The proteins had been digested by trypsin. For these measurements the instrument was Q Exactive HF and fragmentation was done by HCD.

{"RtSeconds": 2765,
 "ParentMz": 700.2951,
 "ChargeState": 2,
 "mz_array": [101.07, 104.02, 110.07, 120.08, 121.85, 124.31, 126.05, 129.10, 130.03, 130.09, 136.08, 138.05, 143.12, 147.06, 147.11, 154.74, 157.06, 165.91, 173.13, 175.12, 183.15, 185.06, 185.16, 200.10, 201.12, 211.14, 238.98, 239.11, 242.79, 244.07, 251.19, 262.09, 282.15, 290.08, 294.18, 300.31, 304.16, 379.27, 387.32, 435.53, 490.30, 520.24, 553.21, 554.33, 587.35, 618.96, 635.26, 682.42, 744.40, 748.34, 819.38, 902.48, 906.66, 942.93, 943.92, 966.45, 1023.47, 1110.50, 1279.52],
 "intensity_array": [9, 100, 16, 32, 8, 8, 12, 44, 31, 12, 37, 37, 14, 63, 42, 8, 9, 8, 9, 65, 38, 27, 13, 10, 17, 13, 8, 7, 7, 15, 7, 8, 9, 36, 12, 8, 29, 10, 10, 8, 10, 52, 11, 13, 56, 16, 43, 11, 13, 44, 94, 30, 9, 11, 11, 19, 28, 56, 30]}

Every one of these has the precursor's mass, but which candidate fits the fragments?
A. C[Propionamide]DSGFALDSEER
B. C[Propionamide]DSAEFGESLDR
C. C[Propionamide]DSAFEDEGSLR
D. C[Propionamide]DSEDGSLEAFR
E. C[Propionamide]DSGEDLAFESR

A - C[Propionamide]DSGFALDSEER. Matches (b and y ions) = 10 for A, 4 for B, 4 for C, 4 for D and 5 for E.

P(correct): 0.99
Assignments: 120.08 is immonium F | 147.06 is a1 | 175.12 is y1 | 262.09 is a2 | 290.08 is b2 | 304.16 is y2 | 520.24 is y4 | 635.26 is y5 | 748.34 is y6 | 819.38 is y7 | 966.45 is y8 | 1023.47 is y9 | 1110.50 is y10